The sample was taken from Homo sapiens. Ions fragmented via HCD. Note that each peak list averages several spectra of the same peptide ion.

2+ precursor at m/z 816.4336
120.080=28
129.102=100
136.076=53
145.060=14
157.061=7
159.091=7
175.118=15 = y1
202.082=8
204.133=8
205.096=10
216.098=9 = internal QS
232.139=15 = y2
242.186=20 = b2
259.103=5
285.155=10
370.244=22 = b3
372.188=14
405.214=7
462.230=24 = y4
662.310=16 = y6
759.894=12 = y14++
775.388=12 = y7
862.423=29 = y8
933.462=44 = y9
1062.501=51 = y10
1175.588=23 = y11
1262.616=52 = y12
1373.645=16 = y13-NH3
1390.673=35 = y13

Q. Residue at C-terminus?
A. Arginine (R).

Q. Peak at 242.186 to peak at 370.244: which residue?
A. The distance between the peaks is 128.058, which fits the residue mass of glutamine (Q), 128.059.

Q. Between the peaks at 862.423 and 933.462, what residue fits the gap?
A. The observed gap, 71.039, agrees with the residue mass of alanine (A), 71.037.

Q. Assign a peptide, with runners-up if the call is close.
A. LKQSLEASLAETEGR
Confidence in the match: 0.99
Other possibilities: n/a

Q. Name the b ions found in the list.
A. b2 and b3.